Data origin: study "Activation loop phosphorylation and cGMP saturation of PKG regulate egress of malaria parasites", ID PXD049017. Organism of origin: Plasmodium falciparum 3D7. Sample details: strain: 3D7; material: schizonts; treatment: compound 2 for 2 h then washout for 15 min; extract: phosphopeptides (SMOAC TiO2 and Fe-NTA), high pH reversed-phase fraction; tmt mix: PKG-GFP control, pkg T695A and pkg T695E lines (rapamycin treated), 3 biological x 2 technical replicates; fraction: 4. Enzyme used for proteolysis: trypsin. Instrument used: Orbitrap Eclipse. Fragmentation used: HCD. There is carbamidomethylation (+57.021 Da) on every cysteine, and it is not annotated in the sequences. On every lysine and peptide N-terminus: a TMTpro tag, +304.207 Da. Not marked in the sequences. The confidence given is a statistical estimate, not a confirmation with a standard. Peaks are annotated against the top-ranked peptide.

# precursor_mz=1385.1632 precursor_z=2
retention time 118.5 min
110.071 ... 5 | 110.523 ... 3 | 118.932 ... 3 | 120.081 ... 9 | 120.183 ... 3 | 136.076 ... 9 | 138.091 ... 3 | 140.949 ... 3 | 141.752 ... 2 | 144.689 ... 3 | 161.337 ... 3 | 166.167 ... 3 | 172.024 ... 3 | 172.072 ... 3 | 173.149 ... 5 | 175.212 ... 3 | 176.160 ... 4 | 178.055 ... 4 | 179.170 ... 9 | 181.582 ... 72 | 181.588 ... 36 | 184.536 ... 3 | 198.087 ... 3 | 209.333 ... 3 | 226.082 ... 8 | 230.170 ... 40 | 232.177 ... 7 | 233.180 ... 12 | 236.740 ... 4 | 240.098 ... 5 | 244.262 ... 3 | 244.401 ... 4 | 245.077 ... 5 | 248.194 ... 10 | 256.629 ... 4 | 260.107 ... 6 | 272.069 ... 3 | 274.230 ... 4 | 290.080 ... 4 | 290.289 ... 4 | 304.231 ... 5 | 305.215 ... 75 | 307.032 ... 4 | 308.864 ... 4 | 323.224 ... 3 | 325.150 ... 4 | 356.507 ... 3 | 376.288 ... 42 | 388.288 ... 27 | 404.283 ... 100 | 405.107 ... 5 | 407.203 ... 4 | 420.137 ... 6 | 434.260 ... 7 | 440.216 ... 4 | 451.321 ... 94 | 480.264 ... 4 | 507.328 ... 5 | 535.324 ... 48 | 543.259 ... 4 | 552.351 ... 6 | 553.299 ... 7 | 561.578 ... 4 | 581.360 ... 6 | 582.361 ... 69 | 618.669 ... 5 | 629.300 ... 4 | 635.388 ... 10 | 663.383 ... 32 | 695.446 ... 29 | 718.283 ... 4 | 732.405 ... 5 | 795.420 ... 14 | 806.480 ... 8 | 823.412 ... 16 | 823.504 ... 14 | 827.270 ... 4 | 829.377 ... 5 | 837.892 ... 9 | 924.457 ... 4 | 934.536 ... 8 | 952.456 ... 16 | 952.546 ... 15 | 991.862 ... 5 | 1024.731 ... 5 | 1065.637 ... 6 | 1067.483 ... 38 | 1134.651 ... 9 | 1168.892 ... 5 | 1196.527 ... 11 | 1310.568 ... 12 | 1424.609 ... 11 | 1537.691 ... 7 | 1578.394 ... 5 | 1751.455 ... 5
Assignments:
451.321: y_1
582.361: y_2
695.446: y_3
823.504: y_4
952.546: y_5
1065.637: y_6
404.283: b_1
535.324: b_2
663.383: b_3
823.412: b_4
952.456: b_5
1067.483: b_6
1196.527: b_7
1310.568: b_8
1424.609: b_9
1537.691: b_10
806.480: y_4-NH3
934.536: y_5-H2O
1134.651: y_7-H3PO4
376.288: a_1
507.328: a_2
635.388: a_3
795.420: a_4
924.457: a_5
245.077: ED internal
260.107: MQ internal
272.069: CE-H2O internal
290.080: CE internal
405.107: CED internal
420.137: MQC internal
305.215: whole tag
Putative peptide: VMQCEDENNLS[+79.9663]IEQIMK (0.99)
Calculated monoisotopic mass: 2768.3081 Da | From protein: Uncharacterized protein (PF3D7_1014900, Q8IJP6) | Species: Plasmodium falciparum | Observed mass: 2768.312 Da | Stretches of unproven order: none